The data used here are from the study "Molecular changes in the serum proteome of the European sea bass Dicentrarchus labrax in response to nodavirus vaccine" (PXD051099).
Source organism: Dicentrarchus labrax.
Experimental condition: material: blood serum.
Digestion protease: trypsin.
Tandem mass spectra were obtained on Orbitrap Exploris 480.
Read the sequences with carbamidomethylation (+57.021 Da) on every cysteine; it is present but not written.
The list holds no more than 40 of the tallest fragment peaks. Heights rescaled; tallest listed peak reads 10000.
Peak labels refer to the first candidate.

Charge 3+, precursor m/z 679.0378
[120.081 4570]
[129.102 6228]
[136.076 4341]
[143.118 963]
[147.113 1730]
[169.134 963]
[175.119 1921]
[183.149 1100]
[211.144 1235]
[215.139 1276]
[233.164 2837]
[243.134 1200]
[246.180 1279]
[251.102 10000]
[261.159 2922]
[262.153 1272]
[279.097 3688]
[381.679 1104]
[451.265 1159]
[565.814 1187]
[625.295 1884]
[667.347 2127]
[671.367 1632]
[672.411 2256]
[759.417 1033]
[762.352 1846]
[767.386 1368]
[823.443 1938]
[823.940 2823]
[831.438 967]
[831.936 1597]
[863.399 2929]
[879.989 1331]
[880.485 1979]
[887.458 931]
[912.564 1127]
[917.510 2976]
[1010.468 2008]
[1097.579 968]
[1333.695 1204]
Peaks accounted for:
y(1)	175.119
y(2)	262.153
y(5)	625.295
y(6)	762.352
y(6)^2+	381.679
y(7)	863.399
y(8)	1010.468
y(11)	1333.695
y(11)^2+	667.347
y(13)^2+	767.386
y(14)^2+	831.438
b(2)	261.159
b(8)	912.564
a(2)	233.164
imm. F	120.081
y(14)^2+ 13C	831.936
Suggested sequence: FLLKAEPLLFTHSFESR
Probability correct: 99%
Calculated mass: 2034.0938 Da; Mass error: -1.1 ppm; Intensity explained: 37%; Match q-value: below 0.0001